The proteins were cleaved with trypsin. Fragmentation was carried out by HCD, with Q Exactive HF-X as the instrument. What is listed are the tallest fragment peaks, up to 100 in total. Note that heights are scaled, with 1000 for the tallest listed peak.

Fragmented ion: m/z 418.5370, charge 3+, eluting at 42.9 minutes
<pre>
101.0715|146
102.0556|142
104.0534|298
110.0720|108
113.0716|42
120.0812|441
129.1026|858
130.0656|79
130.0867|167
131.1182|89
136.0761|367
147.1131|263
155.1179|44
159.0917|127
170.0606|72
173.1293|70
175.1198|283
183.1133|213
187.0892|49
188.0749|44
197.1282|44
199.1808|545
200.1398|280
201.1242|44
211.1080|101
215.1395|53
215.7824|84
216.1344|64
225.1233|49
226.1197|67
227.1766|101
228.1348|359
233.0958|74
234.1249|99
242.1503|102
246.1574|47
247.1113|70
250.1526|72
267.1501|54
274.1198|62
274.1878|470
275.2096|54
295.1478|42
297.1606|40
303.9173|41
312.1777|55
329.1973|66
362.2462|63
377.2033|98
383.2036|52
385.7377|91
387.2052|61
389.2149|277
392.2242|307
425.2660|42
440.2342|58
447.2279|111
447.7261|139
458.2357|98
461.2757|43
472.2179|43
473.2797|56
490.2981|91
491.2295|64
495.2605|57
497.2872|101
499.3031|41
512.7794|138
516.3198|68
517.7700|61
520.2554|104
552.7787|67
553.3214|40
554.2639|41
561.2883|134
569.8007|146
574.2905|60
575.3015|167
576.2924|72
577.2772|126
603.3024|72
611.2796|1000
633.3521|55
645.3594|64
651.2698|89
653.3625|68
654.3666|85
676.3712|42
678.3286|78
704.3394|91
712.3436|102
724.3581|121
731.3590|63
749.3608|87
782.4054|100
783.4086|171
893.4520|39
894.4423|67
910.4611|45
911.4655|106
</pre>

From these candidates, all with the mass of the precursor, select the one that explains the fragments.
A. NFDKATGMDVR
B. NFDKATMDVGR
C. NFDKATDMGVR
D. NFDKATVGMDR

It's A: NFDKATGMDVR.

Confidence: 99%
Annotated peaks: immonium M 104.05 | immonium F 120.08 | y1+ 175.12 | a2+ 234.12 | y2+ 274.19 | y3+ 389.21 | y4+ 520.26 | y5+ 577.28 | y6+ 678.33 | y7+ 749.36